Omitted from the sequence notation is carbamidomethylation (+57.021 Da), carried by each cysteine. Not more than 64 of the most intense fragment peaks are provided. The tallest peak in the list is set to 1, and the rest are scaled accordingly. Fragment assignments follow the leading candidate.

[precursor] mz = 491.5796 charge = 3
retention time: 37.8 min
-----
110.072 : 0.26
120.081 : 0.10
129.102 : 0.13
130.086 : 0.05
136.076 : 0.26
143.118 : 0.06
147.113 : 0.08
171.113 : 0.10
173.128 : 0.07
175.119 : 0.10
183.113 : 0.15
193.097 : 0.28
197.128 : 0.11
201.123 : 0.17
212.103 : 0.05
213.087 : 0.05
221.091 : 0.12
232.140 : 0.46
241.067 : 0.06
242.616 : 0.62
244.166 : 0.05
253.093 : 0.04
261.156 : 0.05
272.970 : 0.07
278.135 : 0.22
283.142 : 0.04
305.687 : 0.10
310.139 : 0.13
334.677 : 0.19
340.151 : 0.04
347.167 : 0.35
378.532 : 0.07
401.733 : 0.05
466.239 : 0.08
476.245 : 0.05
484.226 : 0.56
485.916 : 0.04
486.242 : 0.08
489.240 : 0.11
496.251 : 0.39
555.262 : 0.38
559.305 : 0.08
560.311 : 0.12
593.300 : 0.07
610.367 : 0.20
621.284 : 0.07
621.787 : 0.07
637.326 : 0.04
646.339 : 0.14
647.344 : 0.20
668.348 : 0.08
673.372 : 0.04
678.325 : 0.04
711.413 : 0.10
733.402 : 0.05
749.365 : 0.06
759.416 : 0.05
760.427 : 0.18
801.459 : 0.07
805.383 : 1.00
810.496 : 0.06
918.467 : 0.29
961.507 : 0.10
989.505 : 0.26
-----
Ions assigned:
y1 +R	175.119
y2 +G	232.140
y3 +D	347.167
y4 +H	484.226
y4^2	242.616
y5 +A	555.262
y5^2	278.135
y6 +L	668.348
y6^2	334.677
y9^2 +PPD	489.240
y10^3 +R	378.532
b3 +(pyro)-QLD	340.151
b4 +R	496.251
b5 +P	593.300
b7 +PD	805.383
b8 +L	918.467
b9 +A	989.505
a2	197.128
a9	961.507
internal PD	213.087
internal HD	253.093
internal PPD	310.139
internal DRPP	466.239
immonium H	110.072
Potential peptides:
  (pyro)-QLDRPPDLAHDGR - 99%
Explained intensity: 61%; Cleavages seen: 9 of 12; Species: Homo sapiens

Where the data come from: The sample is from Homo sapiens. How were the ions fragmented? By HCD.